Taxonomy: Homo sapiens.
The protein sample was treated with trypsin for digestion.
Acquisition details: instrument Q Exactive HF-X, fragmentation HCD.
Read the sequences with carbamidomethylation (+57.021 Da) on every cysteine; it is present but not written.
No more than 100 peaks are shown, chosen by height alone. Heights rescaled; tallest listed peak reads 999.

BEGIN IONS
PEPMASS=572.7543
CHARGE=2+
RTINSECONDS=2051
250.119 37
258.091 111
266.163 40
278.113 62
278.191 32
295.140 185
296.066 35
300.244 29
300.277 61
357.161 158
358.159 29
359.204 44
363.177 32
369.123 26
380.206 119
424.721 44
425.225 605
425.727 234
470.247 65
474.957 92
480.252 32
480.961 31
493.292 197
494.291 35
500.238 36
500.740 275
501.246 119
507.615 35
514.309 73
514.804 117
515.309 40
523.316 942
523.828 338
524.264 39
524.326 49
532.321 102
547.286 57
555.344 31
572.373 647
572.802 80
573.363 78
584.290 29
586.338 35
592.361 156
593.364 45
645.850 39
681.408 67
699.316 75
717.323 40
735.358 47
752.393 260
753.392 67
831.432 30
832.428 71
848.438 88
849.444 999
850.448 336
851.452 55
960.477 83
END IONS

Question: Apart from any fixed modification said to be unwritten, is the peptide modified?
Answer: Yes, the peptide has phosphorylation on S1 and a SILAC label on K9.

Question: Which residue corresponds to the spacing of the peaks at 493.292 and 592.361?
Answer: The separation is 99.069, consistent with valine (V) at residue mass 99.068.

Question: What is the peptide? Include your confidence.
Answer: S[Phospho]QPCVLNDK[Label:2H(4)]
Probability: 99%

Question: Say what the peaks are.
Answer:
* 266.16 = y2
* 380.21 = y3
* 493.29 = y4
* 592.36 = y5
* 752.39 = y6
* 849.44 = y7
* 425.23 = y7^2
* 296.07 = b2
* 363.18 = y3-NH3
* 735.36 = y6-NH3
* 831.43 = y7-H2O
* 832.43 = y7-NH3
* 960.48 = y8-NH3
* 480.25 = y8-H2O^2
* 295.14 = b3-H3PO4
* 258.09 = int. PC
* 357.16 = int. PCV
* 470.25 = int. PCVL
* 584.29 = int. PCVLN
* 699.32 = int. PCVLND
* 425.73 = y7^2 13C
* 494.29 = y4 13C
* 593.36 = y5 13C
* 753.39 = y6 13C
* 850.45 = y7 13C
* 851.45 = y7 13C2